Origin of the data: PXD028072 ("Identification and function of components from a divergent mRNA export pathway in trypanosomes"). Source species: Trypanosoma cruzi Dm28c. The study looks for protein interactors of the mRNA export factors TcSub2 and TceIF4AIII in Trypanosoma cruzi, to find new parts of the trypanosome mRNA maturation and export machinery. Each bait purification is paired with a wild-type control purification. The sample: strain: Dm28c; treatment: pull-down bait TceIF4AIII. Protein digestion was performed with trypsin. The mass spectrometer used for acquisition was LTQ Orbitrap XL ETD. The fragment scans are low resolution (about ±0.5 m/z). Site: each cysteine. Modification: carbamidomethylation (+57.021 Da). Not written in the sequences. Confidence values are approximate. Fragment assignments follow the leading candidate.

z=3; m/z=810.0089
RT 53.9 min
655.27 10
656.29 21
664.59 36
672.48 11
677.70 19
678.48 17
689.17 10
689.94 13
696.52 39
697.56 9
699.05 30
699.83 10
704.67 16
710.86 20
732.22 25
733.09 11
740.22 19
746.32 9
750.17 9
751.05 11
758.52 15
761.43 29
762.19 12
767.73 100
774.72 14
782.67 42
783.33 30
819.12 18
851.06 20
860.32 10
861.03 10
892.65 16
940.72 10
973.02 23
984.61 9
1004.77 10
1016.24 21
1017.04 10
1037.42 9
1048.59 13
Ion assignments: 696.52 -> y11++, 782.67 -> y13++, 851.06 -> y14++, 699.05 -> y17+++, 1037.42 -> b9
Hits:
  FSVSCM[Oxidation]HGDM[Oxidation]PQAERDEIMR | weak, 55%
  FSVSCM[Oxidation]HGDMPQAERDEIM[Oxidation]R | very weak, 35%
From protein: Probable eukaryotic initiation factor 4A (TCDM_08391, V5ASE8)
Residues: 286-305
Protein's organism: Trypanosoma cruzi